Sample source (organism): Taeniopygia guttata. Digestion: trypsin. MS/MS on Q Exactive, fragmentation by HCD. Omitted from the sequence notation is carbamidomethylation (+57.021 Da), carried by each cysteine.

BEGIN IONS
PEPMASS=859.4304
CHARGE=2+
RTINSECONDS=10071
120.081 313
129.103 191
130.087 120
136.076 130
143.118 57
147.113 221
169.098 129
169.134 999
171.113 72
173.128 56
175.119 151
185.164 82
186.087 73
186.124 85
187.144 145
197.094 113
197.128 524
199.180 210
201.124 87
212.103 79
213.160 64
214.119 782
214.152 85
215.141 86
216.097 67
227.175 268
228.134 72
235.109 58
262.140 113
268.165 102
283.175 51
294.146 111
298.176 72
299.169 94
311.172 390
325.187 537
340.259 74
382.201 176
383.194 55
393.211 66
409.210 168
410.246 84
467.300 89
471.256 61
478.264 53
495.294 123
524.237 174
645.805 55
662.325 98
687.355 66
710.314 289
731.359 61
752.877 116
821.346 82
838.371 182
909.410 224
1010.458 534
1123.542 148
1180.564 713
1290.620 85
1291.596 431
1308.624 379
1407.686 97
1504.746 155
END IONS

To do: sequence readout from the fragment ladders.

The 2+ precursor at m/z 859.4304 corresponds to a neutral mass of 1716.846 Da.

y series, reading in from the C-terminus, initial value water plus a proton (19.018):
y1 147.113: +128.095 = K
y2 262.140: +115.027 = D
y3 409.210: +147.070 = F
y4 524.237: +115.027 = D
y5 710.314: +186.077 = W
y6 838.371: +128.057 = Q
y7 909.410: +71.039 = A
y8 1010.458: +101.048 = T
y9 1123.542: +113.084 = L/I
y10 1180.564: +57.022 = G
y11 1308.624: +128.060 = Q
y12 1407.686: +99.062 = V
y13 1504.746: +97.060 = P
Remaining mass between the last y ion and MH+: 213.11 = a gap that could be G + R, or N + V

In the b series, reading runs from the N-terminus and begins at a proton (1.007):
b2 214.119: +213.112 = a gap that could be G + R, or N + V
b3 311.172: +97.053 = P

Sequence with mass gaps: [213.112]PVQGLTAQWDFDK. L = Leu or Ile.

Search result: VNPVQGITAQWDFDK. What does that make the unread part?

213.112: VN, 213.111 by calculation
The whole peptide comes to 1716.847 Da, against 1716.846 measured.

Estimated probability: 99%
Peak assignments: 120.08 = imm F, 129.10 = y(1)-H2O, 130.09 = y(1)-NH3, 143.12 = int(GI-CO), 147.11 = y(1), 169.13 = int(PV-CO), 171.11 = int(GI), 186.09 = int(QG), 186.12 = a(2), 187.14 = int(IT-CO), 197.09 = b(2)-NH3, 197.13 = int(PV), 212.10 = int(NP), 214.12 = b(2), 215.14 = int(IT), 228.13 = int(VQ), 262.14 = y(2), 283.18 = a(3), 294.15 = b(3)-NH3, 299.17 = int(QGI), 311.17 = b(3), 325.19 = int(PVQ), 393.21 = b(4)-NH3, 409.21 = y(3), 495.29 = int(PVQGI), 524.24 = y(4), 645.81 = y(11)-H2O(2+), 710.31 = y(5), 752.88 = y(13)(2+), 821.35 = y(6)-NH3, 838.37 = y(6), 909.41 = y(7), 1010.46 = y(8), 1123.54 = y(9), 1180.56 = y(10), 1290.62 = y(11)-H2O, 1291.60 = y(11)-NH3, 1308.62 = y(11), 1407.69 = y(12), 1504.75 = y(13)